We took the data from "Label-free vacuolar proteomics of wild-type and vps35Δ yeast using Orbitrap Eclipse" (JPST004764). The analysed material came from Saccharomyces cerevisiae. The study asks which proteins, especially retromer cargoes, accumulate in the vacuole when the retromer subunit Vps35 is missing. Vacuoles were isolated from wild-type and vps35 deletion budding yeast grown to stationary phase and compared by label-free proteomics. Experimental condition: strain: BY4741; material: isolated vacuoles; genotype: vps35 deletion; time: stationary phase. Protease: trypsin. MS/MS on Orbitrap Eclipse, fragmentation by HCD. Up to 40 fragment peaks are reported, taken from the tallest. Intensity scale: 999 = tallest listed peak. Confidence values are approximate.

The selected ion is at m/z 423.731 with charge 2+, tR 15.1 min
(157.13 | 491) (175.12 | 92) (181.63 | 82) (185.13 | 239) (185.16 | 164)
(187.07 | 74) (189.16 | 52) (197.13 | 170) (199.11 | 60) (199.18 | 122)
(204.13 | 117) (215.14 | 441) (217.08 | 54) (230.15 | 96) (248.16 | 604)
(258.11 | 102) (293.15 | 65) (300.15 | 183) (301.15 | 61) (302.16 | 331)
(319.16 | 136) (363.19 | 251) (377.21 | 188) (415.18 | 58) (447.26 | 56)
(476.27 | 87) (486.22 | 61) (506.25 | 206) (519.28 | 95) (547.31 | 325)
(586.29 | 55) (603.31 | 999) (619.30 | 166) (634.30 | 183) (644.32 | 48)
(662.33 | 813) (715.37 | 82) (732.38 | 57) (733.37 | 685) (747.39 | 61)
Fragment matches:
y(6)	662.33
y(7)	733.37
y(2)	248.16
a(2)	157.13
y(5)	547.31
y(3)	363.19
b(2)	185.13
b(3)	300.15
ADA internal	258.11
y(2)-H2O	230.15
y(4)	476.27
AD internal	187.07
DALD internal	415.18
DT internal	217.08
y(6)-H2O	644.32
ID: LADALDTK, confident, 99%
Modifications: none; Chemical formula: C36H63N9O14; Theoretical neutral mass: 845.4494 Da; Intensity explained: 50%; Backbone bonds with an ion: 6 of 7; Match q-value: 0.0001; Protein match: cAMP-dependent protein kinase regulatory subunit (BCY1, P07278); Protein positions: 314-321; Protein's organism: Saccharomyces cerevisiae; Precursor neutral mass: 845.447 Da